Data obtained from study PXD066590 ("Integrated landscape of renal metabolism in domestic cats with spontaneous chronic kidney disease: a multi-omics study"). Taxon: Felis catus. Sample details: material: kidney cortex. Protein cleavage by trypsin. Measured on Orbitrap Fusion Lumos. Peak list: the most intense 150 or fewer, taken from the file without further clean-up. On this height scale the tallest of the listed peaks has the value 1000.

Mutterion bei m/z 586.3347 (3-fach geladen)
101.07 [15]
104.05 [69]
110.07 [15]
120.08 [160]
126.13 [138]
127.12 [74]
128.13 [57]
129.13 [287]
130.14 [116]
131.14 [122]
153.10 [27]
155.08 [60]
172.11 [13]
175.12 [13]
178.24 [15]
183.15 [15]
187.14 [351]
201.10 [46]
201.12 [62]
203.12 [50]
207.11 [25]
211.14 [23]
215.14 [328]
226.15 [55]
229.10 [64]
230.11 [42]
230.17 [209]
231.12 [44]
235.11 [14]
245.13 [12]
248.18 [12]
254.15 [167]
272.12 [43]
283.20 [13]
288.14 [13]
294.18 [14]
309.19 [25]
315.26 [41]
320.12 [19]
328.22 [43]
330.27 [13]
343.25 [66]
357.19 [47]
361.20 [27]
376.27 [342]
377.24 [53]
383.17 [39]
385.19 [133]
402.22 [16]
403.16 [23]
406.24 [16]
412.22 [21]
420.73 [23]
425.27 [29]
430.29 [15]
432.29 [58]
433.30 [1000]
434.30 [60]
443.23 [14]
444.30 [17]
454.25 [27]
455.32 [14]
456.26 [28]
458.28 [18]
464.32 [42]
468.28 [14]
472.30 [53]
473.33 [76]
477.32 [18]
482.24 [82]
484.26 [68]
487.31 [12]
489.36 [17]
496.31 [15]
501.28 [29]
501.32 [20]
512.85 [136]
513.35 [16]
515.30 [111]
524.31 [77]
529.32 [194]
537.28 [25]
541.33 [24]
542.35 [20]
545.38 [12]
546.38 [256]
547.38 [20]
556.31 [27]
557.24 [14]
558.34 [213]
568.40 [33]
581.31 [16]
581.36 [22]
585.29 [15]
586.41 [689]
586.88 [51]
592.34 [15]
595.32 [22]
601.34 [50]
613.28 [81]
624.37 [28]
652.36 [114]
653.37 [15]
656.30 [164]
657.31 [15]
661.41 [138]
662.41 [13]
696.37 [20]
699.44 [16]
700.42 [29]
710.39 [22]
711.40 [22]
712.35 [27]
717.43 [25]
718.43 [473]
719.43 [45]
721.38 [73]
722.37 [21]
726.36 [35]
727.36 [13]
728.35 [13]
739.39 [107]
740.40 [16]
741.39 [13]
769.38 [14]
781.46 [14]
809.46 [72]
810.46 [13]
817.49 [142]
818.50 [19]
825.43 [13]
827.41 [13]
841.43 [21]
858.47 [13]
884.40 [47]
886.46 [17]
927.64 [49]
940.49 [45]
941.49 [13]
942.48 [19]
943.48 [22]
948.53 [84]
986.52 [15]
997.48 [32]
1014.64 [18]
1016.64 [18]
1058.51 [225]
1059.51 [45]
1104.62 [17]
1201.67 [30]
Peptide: TLLPMPGVMVGDIGK[+229.1629] - confident, 99%
PTMs: a TMT 6/10/11-plex tag on K15
Chemical formula: C76[13C]4H138N17[15N]O21S2
Theoretical neutral mass: 1755.9830 Da
Error: -0.4 ppm
Explained intensity: 58%
Bonds covered: 13 of 14
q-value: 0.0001
Protein match: Acyl-coenzyme A oxidase (ACOX3, A0ABI7Z2U2)
Protein's organism: Felis catus
Precursor neutral mass: 1755.982 Da
Fragment ions:
104.05 M immonium
126.13 reporter
127.12 reporter
128.13 reporter
129.13 reporter
130.14 reporter
131.14 reporter
155.08 internal PG
183.15 internal LP-CO
187.14 a2
201.10 internal PM-CO
203.12 internal VM-CO
211.14 internal LP
215.14 b2
229.10 internal PM
230.17 cleaved tag
231.12 internal VM
254.15 internal PGV
272.12 internal VGD
288.14 internal GVM
328.22 b3
376.27 y1
383.17 internal PMPG
385.19 internal MPGV
403.16 internal MVGD
425.27 b4
433.30 y2
434.30 y2 iso1
482.24 internal PMPGV
484.26 internal PGVMV
515.30 y8-H2O²⁺
524.31 y8²⁺
546.38 y3
547.38 y3 iso1
556.31 b5
592.34 y10-H2O²⁺
601.34 y10²⁺
613.28 internal PMPGVM
661.41 y4
662.41 y4 iso1
700.42 y5-H2O
710.39 b7
718.43 y5
719.43 y5 iso1
781.46 a8
809.46 b8
810.46 b8 iso1
817.49 y6
818.50 y6 iso1
940.49 b9
948.53 y7
1104.62 y9
1201.67 y10